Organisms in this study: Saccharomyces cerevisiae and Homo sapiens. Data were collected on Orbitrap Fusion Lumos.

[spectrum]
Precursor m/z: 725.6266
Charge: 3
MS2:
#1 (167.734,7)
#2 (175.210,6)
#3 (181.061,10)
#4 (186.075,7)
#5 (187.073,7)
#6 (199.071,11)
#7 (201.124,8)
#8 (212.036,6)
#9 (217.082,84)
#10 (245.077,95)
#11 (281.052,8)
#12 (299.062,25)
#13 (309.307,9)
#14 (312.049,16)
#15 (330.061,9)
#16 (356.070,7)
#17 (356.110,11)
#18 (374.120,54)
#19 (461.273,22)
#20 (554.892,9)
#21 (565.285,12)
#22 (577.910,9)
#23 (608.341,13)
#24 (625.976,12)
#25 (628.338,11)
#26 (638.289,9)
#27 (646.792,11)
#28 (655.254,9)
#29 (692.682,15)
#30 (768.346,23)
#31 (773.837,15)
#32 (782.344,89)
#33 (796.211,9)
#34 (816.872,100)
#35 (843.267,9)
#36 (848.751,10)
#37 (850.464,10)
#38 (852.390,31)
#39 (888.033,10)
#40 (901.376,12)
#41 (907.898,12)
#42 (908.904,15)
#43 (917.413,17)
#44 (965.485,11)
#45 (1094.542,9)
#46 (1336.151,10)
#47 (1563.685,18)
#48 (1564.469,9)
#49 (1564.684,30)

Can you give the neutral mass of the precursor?
The expression (m/z − 1.00728) × 3 evaluates to 2173.858 Da.

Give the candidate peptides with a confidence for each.
DEEAPS[Phospho]ENEEDELFGEKK - confident, 99%

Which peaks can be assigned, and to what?
187.073 (internal-GE) | 217.082 (a2) | 245.077 (b2) | 356.110 (b3-H2O) | 374.120 (b3) | 461.273 (y4) | 608.341 (y5) | 768.346 (y13-H3PO4 2+) | 816.872 (y14-H3PO4 2+) | 850.464 (y7) | 852.390 (y15-H3PO4 2+) | 901.376 (y15 2+) | 965.485 (y8) | 1094.542 (y9)

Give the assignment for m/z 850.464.
Ion: y7. m/z: 850.464. Corresponds to the last 7 residues (ELFGEKK), charge 1+.

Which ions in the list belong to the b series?
b2 and b3.

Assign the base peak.
m/z 816.872 is labelled y14-H3PO4 2+, which refers to the last 14 residues (PSENEEDELFGEKK), charge 2+ after loss of phosphoric acid.